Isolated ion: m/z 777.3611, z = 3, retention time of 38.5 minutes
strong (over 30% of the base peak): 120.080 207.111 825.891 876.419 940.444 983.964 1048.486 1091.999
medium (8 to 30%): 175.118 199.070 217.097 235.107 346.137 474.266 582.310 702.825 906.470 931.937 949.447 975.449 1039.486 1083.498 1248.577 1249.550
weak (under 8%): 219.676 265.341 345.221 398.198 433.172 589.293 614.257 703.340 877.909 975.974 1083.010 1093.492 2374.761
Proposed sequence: FSESQTVFRPSDC(cam)SLDEAVR - very high
Molecular formula: C98H152N28O36S
Calculated monoisotopic mass: 2329.0645 Da
Error: -1.3 ppm
Explained intensity: 85%
Bonds covered: 12 of 19
Order taken from the database: V7-F8, R9-D12, C13-L15, A18-V19
Assignments: 175.12 = y1 | 345.22 = y3 | 474.27 = y4 | 589.29 = y5 | 949.45 = y8 | 702.83 = y12++ | 825.89 = y14++ | 876.42 = y15++ | 940.44 = y16++ | 983.96 = y17++ | 1048.49 = y18++ | 1092.00 = y19++ | 235.11 = b2 | 931.94 = y16-NH3++ | 975.45 = y17-NH3++ | 1039.49 = y18-H2O++ | 1083.01 = y19-H2O++ | 1083.50 = y19-NH3++ | 217.10 = b2-H2O | 346.14 = b3-H2O | 433.17 = b4-H2O | 207.11 = a2 | 120.08 = imm. F

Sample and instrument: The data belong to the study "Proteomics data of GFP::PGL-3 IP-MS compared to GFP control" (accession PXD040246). Taxon: Caenorhabditis elegans. For digestion, trypsin was used. Mass spectrometer: Orbitrap Exploris 480. Fragmentation method: HCD.